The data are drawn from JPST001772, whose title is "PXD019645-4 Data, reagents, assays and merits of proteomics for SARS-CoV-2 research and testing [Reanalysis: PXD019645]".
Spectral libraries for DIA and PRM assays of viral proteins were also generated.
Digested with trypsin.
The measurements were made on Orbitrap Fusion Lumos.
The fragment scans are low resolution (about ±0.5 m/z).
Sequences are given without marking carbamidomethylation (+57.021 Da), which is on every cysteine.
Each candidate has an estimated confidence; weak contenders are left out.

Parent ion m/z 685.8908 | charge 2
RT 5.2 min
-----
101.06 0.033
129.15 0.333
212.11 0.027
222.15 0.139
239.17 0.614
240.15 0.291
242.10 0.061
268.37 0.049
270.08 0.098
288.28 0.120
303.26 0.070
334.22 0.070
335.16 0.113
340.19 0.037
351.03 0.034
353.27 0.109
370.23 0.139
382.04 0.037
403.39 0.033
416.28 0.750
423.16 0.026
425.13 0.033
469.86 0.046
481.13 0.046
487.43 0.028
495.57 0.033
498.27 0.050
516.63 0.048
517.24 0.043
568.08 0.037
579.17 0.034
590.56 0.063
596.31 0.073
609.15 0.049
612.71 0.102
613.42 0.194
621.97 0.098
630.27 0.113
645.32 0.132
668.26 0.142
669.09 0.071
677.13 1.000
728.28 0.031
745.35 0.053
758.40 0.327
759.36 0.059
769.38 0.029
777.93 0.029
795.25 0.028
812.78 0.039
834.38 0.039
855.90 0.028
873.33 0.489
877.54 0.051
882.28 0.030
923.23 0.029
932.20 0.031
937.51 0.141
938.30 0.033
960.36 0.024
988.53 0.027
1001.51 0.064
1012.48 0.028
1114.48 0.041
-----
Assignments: y2 303.26; y3 416.28; y5 645.32; y6 758.40; y7 873.33; y8 1001.51; y10++ 621.97; b3 370.23; b4 498.27; y1-H2O 129.15; b2-H2O 239.17; b3-NH3 353.27; b5-NH3 596.31; b8-H2O 937.51; a1 101.06; b10++ or y10-H2O++ 612.71; parent-H2O++ 677.13; y6 isotope 759.36
Interpretation: QKLQDLNDLRK
Probability: 0.99
Elemental formula: C58H103N19O19; Mass error: -0.5 ppm; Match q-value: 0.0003; Precursor neutral mass: 1369.767 Da; Stretches of unproven order: K2-L3, N7-D8, R10-K11